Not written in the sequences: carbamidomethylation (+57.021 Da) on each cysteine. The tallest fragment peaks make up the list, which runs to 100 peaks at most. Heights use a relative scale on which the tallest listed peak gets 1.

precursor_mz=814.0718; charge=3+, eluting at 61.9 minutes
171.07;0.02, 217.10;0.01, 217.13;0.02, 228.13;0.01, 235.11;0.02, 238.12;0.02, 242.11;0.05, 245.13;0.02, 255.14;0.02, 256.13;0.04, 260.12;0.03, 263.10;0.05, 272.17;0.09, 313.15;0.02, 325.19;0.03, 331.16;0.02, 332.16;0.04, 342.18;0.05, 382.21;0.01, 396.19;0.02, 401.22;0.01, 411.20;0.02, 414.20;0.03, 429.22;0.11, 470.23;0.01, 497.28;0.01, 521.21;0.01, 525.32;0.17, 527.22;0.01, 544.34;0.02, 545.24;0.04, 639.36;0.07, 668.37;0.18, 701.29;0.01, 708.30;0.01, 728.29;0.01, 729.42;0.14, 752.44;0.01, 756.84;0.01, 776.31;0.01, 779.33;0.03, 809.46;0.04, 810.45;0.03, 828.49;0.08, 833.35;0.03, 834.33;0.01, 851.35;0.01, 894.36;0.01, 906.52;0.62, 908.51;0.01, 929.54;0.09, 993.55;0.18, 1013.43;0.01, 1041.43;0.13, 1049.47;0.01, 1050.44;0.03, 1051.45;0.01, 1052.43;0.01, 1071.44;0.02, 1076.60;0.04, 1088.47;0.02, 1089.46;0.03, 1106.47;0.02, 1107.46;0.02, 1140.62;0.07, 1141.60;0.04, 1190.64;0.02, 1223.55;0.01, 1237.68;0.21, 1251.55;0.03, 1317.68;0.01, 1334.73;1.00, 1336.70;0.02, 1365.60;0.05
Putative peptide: TSAATMSSNPGTPPFSPGLNPGVPR
Certainty: 0.99
Chemical formula: C105H166N30O35S
Error: +3.4 ppm
Matched intensity: 73%
Cleavages seen: 13 of 24
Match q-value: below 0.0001
Protein: Uncharacterized protein (SMACR_03939, A0A8S9A350)
Protein's organism: Sordaria macrospora
Observed mass: 2439.194 Da
Assigned peaks: 171.07 b_2-H2O, 217.10 internal FS-H2O, 217.13 internal PF-CO, 228.13 internal LN, 235.11 internal FS, 238.12 internal PGT-H2O, 242.11 b_3-H2O, 245.13 internal PF, 255.14 y_2-NH3, 256.13 internal PGT, 260.12 b_3, 272.17 y_2, 313.15 b_4-H2O, 325.19 internal LNP, 331.16 b_4, 332.16 internal PFS, 342.18 internal PPF, 382.21 internal PGLN, 414.20 b_5-H2O, 429.22 internal PPFS, 497.28 y_10 2+, 525.32 y_5, 545.24 b_6-H2O, 639.36 y_6, 752.44 y_7, 809.46 y_8, 833.35 b_9-H2O, 834.33 b_9-NH3, 851.35 b_9, 906.52 y_9, 993.55 y_10, 1088.47 b_12-H2O, 1089.46 b_12-NH3, 1106.47 b_12, 1140.62 y_11, 1237.68 y_12, 1317.68 y_13-NH3, 1334.73 y_13
Likely co-fragmented peptide: FDASYDRGEPLNFTVGQGQVIK (3+, m/z 814.40): 263.10 b_2, 544.34 y_5, 729.42 y_7, 828.49 y_8, 929.54 y_9, 1041.43 b_9

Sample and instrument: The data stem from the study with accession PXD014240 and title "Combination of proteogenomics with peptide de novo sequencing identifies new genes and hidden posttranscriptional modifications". Sample: Sordaria macrospora. The sample: strain: R19027 (wild type); genotype: wild type; genome: PRJNA391581; material: mycelium; time: 7 days; medium: BMM liquid medium; method: trypsin digestion, pH 8. The digest was prepared with trypsin.